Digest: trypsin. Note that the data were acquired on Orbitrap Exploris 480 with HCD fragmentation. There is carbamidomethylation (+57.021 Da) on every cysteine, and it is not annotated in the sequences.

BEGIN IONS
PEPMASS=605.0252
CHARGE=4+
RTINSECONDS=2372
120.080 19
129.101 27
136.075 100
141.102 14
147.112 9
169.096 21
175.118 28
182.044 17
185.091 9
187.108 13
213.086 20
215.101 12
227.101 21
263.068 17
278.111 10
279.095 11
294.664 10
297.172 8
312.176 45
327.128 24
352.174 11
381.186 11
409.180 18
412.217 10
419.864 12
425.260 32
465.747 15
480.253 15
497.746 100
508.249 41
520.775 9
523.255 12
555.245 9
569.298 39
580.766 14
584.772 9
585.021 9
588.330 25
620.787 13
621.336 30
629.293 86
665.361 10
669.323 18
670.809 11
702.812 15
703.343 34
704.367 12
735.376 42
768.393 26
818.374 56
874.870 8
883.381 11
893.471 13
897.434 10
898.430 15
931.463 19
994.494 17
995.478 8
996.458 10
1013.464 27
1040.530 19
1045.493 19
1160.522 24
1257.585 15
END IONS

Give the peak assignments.
129.10 (a2) | 136.08 (immonium Y) | 175.12 (y1) | 185.09 (internal PD-CO) | 187.11 (internal VD-CO) | 213.09 (internal PD) | 215.10 (internal VD) | 263.07 (internal DM[+15.9949]) | 278.11 (internal NY) | 279.10 (internal YD) | 294.66 (y4++) | 312.18 (y2) | 327.13 (internal PDN) | 352.17 (y5++) | 381.19 (a4) | 409.18 (b4) | 419.86 (y10+++) | 425.26 (y3) | 480.25 (a5) | 508.25 (b5) | 523.26 (y8++) | 588.33 (y4) | 620.79 (y10-NH3++) | 621.34 (b6) | 670.81 (y11-CH4SO++) | 702.81 (y11++) | 703.34 (y5) | 735.38 (b7) | 818.37 (y6) | 898.43 (b8) | 931.46 (y7) | 1013.46 (b9) | 1045.49 (y8) | 1257.59 (y10)

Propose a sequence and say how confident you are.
{"GVDHVINYDM[+15.9949]PDNIDDYIHR": 0.99}

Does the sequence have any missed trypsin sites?
None.

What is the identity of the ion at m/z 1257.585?
m/z 1257.585 is labelled y10, which refers to the last 10 residues (PDNIDDYIHR), charge 1+.

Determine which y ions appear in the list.
y1, y2, y3, y4, y5, y6, y7, y8, y10 and y11.

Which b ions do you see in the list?
b4, b5, b6, b7, b8 and b9.